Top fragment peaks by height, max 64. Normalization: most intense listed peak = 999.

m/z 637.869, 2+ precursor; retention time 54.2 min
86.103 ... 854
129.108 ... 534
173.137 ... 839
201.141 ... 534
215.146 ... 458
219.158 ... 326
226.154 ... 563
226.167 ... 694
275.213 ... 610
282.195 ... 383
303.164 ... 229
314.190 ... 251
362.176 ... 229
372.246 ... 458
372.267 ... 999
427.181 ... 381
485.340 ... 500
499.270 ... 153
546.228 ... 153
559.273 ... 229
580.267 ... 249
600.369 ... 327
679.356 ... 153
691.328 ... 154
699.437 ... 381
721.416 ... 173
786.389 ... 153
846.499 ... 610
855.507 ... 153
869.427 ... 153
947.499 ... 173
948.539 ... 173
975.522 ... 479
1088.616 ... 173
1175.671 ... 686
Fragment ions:
* 275.213 = y2 +KK
* 372.267 = y3 +P
* 485.340 = y4 +L
* 600.369 = y5 +D
* 699.437 = y6 +V
* 846.499 = y7 +F
* 975.522 = y8 +E
* 1088.616 = y9 +I
* 1175.671 = y10 +S
Candidates:
  VSIEFVDLPKK | 0.99
PTMs: none
Elemental formula: C60H99N13O17
Monoisotopic mass: 1273.7282 Da
Bonds covered: 9 of 10
Order not shown by the fragments: none

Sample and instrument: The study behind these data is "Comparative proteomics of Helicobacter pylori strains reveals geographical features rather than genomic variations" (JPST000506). The sample: organism: Helicobacter pylori. Enzymatic digestion was performed using trypsin.